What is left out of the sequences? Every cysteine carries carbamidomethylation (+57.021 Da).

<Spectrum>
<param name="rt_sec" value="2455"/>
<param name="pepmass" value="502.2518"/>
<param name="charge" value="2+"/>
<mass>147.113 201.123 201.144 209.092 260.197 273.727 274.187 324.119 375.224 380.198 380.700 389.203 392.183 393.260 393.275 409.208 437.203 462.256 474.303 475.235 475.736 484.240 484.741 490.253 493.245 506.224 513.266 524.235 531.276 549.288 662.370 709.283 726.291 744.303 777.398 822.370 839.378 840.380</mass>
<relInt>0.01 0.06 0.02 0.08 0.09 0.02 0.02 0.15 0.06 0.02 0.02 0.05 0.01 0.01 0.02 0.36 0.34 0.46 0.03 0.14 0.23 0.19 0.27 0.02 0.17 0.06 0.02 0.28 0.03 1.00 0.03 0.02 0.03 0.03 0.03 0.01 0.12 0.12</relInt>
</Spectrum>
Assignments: 147.113 -> y1, 260.197 -> y2, 375.224 -> y3, 462.256 -> y4, 549.288 -> y5, 662.370 -> y6, 777.398 -> y7, 389.203 -> y7^2, 744.303 -> b7, 531.276 -> y5-H2O, 380.198 -> y7-H2O^2, 209.092 -> b2-H2O, 324.119 -> b3-H2O, 437.203 -> b4-H2O, 524.235 -> b5-H2O, 726.291 -> b7-H2O, 839.378 -> b8-H2O, 493.245 -> precursor-H2O^2, 201.123 -> int LS, 840.380 -> b8-H2O M+1
Candidate sequences:
* EPDLSSDIK (99%)
PTMs: none | Molecular formula: C42H70N10O18 | Precursor error: +2.1 ppm | Explained intensity: 68% | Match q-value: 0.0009 | Measured neutral mass: 1002.489 Da | Order taken from the database: E1-P2

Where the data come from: Sample origin: Mus musculus. Sample details: genotype: humanized sickle cell disease (Townes); material: urinary exosomes. Protease: trypsin. How were the spectra acquired? On LTQ Orbitrap, using CID.